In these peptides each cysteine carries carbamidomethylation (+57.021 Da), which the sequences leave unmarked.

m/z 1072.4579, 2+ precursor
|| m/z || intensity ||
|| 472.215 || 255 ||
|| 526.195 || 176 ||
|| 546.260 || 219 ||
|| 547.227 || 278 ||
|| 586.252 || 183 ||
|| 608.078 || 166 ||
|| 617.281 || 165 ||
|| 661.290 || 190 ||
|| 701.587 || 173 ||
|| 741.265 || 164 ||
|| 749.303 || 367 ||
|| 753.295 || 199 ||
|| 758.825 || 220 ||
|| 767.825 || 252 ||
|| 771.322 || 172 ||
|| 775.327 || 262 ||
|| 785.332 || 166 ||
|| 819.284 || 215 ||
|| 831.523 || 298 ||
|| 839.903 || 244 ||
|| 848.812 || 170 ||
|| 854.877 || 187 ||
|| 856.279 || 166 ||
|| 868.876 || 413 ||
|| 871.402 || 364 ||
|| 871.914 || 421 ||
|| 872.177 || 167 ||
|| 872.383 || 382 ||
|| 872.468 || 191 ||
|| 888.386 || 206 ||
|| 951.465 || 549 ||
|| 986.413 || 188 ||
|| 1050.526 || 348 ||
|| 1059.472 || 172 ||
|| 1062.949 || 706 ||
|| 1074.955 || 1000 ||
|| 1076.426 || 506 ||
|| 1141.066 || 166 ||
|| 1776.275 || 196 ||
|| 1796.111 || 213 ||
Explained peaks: 547.227 is b(5), 775.327 is y(6), 546.260 is y(4), 888.386 is b(10)-18, 661.290 is y(5), 586.252 is b(6)-18
Proposed peptides: {"TTQESGSSGASASAFNDQQDR": "60%"}

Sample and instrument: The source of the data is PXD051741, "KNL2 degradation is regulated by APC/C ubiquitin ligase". Species of origin: Arabidopsis thaliana. Conditions of this sample: extract: IgG bead affinity purification, in-gel tryptic digest. The digestion used trypsin. The mass spectrometer was maXis.